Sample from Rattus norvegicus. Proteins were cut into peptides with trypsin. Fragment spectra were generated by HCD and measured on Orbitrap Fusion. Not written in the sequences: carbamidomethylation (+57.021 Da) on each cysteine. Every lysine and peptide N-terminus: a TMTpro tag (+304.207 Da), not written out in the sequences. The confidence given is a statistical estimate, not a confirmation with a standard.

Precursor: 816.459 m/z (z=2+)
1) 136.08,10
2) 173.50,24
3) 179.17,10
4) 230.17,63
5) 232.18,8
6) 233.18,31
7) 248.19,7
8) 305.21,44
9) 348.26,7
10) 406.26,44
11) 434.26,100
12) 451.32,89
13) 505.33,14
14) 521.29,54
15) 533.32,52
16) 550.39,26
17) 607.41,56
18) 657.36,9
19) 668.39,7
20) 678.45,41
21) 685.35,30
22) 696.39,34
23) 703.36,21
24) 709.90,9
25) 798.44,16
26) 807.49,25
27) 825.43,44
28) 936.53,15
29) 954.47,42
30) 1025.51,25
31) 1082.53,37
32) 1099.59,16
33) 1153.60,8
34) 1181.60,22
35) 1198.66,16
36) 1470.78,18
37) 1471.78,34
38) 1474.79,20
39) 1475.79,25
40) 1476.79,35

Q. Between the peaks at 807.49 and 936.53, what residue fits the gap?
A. The separation is 129.04, consistent with glutamate (E) at residue mass 129.04.

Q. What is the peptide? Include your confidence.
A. EVYEEAGVK
ID confidence: 0.99

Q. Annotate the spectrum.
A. 451.32 [y1+] | 550.39 [y2+] | 607.41 [y3+] | 678.45 [y4+] | 807.49 [y5+] | 936.53 [y6+] | 1099.59 [y7+] | 1198.66 [y8+] | 434.26 [b1+] | 533.32 [b2+] | 696.39 [b3+] | 825.43 [b4+] | 954.47 [b5+] | 1025.51 [b6+] | 1082.53 [b7+] | 1181.60 [b8+] | 406.26 [a1+] | 505.33 [a2+] | 668.39 [a3+] | 1153.60 [a8+] | 136.08 [imm Y] | 305.21 [cleaved tag]

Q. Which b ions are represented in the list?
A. b1, b2, b3, b4, b5, b6, b7 and b8.

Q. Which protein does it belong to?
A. Diphosphoinositol polyphosphate phosphohydrolase 2 (Nudt4, Q99MY2), residues 65 to 73; number of other genes with the same peptide: 2.

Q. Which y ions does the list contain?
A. y1, y2, y3, y4, y5, y6, y7 and y8.